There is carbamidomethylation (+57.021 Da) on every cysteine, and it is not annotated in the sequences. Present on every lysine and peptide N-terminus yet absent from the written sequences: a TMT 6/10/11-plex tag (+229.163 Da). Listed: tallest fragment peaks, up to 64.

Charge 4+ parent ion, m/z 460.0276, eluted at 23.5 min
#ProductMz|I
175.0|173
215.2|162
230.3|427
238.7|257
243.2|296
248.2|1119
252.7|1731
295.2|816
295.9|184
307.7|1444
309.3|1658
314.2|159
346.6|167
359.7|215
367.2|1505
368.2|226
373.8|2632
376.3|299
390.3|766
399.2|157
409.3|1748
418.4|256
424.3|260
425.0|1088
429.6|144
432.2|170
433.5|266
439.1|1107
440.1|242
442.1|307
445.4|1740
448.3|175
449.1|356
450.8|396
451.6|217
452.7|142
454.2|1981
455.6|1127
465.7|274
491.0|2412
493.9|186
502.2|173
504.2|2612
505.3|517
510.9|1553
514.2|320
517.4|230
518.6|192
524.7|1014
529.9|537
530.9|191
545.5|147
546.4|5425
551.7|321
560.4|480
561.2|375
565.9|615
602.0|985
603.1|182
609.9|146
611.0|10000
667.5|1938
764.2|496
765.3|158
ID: DCLKIMLEK
Est. probability: 60%
Observed mass: 1836.081 Da
Fragment ions: 376.3 y1, 455.6 precursor-18^4

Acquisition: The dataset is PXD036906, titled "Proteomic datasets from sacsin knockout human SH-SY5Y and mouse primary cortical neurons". organism=Mus musculus. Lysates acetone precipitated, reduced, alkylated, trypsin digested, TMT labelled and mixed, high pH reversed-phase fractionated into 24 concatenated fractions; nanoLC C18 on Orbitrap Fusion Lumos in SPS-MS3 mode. Digestion enzyme: trypsin. Fragmented by CID. Low-resolution MS/MS; allow 0.5 m/z on fragment masses.